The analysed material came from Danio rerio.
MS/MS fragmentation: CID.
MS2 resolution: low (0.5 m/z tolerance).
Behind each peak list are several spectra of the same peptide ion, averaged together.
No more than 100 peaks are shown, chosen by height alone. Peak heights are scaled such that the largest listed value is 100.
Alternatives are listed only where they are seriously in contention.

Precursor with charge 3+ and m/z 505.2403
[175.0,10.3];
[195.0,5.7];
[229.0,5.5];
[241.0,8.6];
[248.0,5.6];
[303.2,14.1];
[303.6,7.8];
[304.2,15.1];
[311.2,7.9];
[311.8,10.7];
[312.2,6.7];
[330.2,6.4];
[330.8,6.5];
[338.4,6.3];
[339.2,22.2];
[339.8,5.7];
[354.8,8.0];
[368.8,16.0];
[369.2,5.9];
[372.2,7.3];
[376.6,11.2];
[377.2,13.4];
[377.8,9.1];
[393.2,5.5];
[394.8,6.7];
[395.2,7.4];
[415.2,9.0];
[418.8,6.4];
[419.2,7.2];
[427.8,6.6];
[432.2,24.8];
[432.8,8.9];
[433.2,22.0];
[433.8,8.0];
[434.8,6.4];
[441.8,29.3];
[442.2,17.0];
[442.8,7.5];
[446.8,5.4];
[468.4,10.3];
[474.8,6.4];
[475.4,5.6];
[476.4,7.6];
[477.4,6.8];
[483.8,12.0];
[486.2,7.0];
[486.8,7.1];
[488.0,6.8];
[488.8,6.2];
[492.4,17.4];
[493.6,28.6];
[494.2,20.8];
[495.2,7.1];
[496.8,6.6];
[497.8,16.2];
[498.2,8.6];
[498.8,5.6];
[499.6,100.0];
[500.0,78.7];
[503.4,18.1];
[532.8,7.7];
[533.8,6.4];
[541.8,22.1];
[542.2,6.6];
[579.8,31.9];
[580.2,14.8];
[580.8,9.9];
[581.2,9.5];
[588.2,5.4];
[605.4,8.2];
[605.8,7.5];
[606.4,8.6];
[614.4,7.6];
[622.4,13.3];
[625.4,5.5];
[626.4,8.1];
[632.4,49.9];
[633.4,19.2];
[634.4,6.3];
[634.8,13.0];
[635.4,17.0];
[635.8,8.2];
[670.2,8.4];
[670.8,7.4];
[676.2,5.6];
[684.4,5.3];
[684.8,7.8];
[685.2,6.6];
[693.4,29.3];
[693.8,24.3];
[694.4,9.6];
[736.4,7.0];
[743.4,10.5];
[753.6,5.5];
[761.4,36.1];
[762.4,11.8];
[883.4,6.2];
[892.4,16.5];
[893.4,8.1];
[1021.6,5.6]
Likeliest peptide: KVQHEMEEAQER (99%)
Formula: C61H100N20O23S | Monoisotopic mass: 1512.6991 Da | Cleavages seen: 8 of 11
Labelled peaks: 499.6 (prec-H2O 3+), 632.4 (y5), 761.4 (y6), 579.8 (y9 2+), 441.8 (b7 2+), 693.4 (y11 2+), 432.2 (y3), 541.8 (b9 2+), 633.4 (y5 M+1), 892.4 (y7), 304.2 (y2), 377.2 (b6 2+), 622.4 (b5), 762.4 (y6 M+1), 311.8 (b5 2+), 743.4 (y6-H2O), 415.2 (y3-NH3), 432.8 (b7-H2O 2+), 605.4 (b5-NH3), 893.4 (y7 M+1), 605.8 (b10 2+), 736.4 (b6-NH3), 1021.6 (y8), 446.8 (y7 2+)